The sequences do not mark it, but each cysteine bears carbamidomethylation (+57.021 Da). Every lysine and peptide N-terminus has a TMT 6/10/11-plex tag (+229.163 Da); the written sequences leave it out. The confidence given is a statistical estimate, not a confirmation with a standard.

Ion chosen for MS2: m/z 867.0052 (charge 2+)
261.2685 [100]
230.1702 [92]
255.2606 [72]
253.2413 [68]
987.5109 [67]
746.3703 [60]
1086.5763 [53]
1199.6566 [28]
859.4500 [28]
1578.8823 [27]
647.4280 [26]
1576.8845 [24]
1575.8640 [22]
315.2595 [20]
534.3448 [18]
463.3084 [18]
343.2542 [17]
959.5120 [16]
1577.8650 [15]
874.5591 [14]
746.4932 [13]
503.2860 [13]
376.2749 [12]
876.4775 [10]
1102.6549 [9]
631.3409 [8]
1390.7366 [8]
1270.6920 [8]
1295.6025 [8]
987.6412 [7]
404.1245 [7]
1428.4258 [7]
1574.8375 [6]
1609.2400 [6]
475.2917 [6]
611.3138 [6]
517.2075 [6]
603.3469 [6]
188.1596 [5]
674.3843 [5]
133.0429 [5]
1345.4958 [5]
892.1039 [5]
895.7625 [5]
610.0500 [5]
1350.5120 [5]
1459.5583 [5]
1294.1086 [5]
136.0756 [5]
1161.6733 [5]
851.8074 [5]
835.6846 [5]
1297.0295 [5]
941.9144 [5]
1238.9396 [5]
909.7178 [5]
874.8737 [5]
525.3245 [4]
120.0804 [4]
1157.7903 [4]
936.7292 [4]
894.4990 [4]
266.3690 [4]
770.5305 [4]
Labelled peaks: 376.2749 [y(1)]; 463.3084 [y(2)]; 534.3448 [y(3)]; 647.4280 [y(4)]; 746.4932 [y(5)]; 874.5591 [y(6)]; 987.6412 [y(7)]; 1102.6549 [y(8)]; 1390.7366 [y(10)]; 343.2542 [b(1)]; 503.2860 [b(2)]; 631.3409 [b(3)]; 746.3703 [b(4)]; 859.4500 [b(5)]; 987.5109 [b(6)]; 1086.5763 [b(7)]; 1199.6566 [b(8)]; 1270.6920 [b(9)]; 315.2595 [a(1)]; 475.2917 [a(2)]; 603.3469 [a(3)]; 959.5120 [a(6)]; 404.1245 [internal CQD]; 517.2075 [internal CQDL]; 133.0429 [C(cam) immonium]; 230.1702 [whole tag]
Call: ICQDLQVLASK
Assignment confidence: almost certain, 99%
Mods: only the fixed ones | Chemical formula: C70[13C]8H135N17[15N]2O22S | Calculated monoisotopic mass: 1731.9959 Da | Cleavages seen: 10 of 10 | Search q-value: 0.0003 | Protein: Propionyl-CoA carboxylase beta chain, mitochondrial (MGAL_10B075948, A0A8B6EPF5) | Position in protein: 311-321 | Neutral mass: 1731.996 Da | Residues whose order the peaks leave open: none

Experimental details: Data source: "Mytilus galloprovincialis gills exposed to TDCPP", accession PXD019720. The sample under study is from Mytilus galloprovincialis. Recorded for this sample: run type: fraction series; material: gills; mixed conditions: control, solvent control (acetone) and TDCPP 10 µg/L at 7 and 28 days; extract: high pH reversed-phase peptide fraction; fraction: fraction 6. Digestion was done with trypsin. The measurements were made on LTQ Orbitrap Elite.